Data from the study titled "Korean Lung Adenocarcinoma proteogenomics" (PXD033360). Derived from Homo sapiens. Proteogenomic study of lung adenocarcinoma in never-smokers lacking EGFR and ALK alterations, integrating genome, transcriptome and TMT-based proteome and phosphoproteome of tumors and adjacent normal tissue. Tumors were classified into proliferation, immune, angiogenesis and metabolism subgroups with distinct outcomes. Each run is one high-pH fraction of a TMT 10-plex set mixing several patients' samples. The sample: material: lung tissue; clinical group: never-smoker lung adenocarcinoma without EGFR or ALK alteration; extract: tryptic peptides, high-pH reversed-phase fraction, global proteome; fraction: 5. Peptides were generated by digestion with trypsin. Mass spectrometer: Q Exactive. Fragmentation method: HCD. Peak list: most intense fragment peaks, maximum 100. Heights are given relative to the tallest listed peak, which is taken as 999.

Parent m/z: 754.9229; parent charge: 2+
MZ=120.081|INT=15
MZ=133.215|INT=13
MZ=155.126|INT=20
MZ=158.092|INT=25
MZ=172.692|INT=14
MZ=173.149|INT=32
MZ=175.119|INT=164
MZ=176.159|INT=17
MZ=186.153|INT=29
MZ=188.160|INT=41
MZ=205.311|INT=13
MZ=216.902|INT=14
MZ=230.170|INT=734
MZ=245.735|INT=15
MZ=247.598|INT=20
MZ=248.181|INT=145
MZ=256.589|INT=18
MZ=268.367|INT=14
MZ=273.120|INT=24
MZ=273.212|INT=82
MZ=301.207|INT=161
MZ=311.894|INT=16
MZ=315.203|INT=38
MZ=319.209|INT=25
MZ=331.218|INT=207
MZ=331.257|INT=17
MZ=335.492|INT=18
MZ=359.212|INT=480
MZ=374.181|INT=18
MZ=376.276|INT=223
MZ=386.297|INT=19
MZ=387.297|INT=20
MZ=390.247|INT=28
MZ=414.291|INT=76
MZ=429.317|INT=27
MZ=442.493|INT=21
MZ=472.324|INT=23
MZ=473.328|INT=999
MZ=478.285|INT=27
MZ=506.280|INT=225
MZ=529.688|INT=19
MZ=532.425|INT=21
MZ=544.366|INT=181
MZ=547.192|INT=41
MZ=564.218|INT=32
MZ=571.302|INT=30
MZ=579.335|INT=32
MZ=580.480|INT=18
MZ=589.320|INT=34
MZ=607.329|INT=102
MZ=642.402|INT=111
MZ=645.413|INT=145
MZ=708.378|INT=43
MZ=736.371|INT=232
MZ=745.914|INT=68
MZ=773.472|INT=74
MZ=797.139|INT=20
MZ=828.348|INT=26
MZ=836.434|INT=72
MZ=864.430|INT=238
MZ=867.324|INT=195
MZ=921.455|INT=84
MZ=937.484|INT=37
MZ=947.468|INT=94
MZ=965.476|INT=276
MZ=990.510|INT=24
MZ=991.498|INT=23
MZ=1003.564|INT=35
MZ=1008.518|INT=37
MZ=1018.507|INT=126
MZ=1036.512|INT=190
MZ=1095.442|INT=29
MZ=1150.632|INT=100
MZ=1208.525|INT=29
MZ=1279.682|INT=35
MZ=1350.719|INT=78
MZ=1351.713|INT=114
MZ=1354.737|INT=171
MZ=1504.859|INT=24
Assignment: [+229.1629]-EFTEQTAPK[+229.1629]
Conf.: 99%
Mods: a TMT 6/10/11-plex tag on the N-terminus and a TMT 6/10/11-plex tag on K9
Calculated mass: 1507.8288 Da
Precursor mass error: +1.6 ppm
Share of listed intensity explained: 68%
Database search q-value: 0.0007
From protein: Protein disulfide-isomerase (P4HB, P07237)
Cleavage: one end was not made by the enzyme
Annotated peaks:
- 120.081: immonium F
- 230.170: intact tag
- 331.218: a1+
- 359.212: b1+
- 376.276: y1+
- 473.328: y2+
- 478.285: a2+
- 506.280: b2+
- 544.366: y3+
- 579.335: a3+
- 589.320: b3-H2O+
- 607.329: b3+
- 645.413: y4+
- 708.378: a4+
- 736.371: b4+
- 745.914: p-H2O++
- 773.472: y5+
- 836.434: a5+
- 864.430: b5+
- 937.484: a6+
- 947.468: b6-H2O+
- 965.476: b6+
- 1003.564: y7+
- 1008.518: a7+
- 1018.507: b7-H2O+
- 1036.512: b7+
- 1150.632: y8+